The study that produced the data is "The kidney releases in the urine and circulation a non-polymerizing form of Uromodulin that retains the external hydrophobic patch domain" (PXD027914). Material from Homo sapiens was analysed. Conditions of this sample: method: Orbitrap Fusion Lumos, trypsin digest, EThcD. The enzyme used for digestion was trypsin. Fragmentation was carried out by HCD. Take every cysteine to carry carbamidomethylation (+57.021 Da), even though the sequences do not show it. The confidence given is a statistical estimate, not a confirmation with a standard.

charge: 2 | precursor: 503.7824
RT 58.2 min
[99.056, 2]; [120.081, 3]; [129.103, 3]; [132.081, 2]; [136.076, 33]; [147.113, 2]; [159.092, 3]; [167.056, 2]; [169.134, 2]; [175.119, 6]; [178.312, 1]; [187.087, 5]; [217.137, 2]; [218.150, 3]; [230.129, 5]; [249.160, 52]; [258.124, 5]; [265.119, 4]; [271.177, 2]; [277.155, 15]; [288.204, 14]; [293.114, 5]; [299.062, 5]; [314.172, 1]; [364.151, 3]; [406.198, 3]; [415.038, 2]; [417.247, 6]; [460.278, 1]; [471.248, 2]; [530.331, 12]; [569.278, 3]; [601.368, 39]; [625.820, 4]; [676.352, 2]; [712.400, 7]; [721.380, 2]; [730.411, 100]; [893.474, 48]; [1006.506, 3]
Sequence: IYEALELR [99%]
PTMs: none | Formula: C46H75N11O14 | Calculated mass: 1005.5495 Da | Precursor mass error: +0.7 ppm | Backbone bonds with an ion: 7 of 7 | Order not fixed by the main ion series: none
Peak labels: 175.119 y1+ | 288.204 y2+ | 417.247 y3+ | 530.331 y4+ | 601.368 y5+ | 730.411 y6+ | 893.474 y7+ | 277.155 b2+ | 406.198 b3+ | 271.177 y2-NH3+ | 712.400 y6-H2O+ | 249.160 a2+ | 265.119 internal YE-CO | 293.114 internal YE | 314.172 internal EAL | 364.151 internal YEA | 136.076 imm Y